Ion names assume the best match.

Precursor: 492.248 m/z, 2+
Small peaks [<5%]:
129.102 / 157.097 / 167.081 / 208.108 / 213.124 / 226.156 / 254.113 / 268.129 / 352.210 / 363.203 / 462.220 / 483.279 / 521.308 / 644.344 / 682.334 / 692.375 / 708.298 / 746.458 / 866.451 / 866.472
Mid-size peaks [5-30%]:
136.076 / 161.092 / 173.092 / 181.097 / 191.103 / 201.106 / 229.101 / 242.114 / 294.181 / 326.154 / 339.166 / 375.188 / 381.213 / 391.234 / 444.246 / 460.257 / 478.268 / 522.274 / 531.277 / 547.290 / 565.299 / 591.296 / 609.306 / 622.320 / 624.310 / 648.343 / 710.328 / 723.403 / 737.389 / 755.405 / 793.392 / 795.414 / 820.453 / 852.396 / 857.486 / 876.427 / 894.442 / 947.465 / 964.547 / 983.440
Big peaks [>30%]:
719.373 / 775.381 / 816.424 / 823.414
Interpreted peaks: 191.10 -> y2 +TA, 375.19 -> y4 +PS, 462.22 -> y5 +S, 229.10 -> b2 +MP, 326.15 -> b3 +P, 522.27 -> b5 +PV, 609.31 -> b6 +S, 793.39 -> b8 +PS, 894.44 -> b9 +T, 173.09 -> y2-H2O, 737.39 -> y8-H2O, 591.30 -> b6-H2O, 775.38 -> b8-H2O, 876.43 -> b9-H2O, 201.11 -> a2, 294.18 -> PPV internal, 381.21 -> PPVS internal, 391.23 -> PPPV internal, 478.27 -> PPPVS internal, 565.30 -> PPVSPS internal
Match: MPPPVSPSTA
Confidence: 98%
Molecular formula: C43H70N10O14S
Theoretical neutral mass: 982.4794 Da
From protein: Protein PRRC1 (PRRC1, Q96M27)
Residues: 90-99
Measured neutral mass: 982.481 Da

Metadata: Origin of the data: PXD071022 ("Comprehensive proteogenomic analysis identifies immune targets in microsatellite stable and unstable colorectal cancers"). Sample source (organism): Homo sapiens. Sample conditions: material: primary tumor tissue (colon); clinical group: colorectal adenocarcinoma; extract: HLA class I peptides (W6/32 immunoprecipitation). A protease was not used on the sample before the peptides were measured. Recorded on Orbitrap Ascend.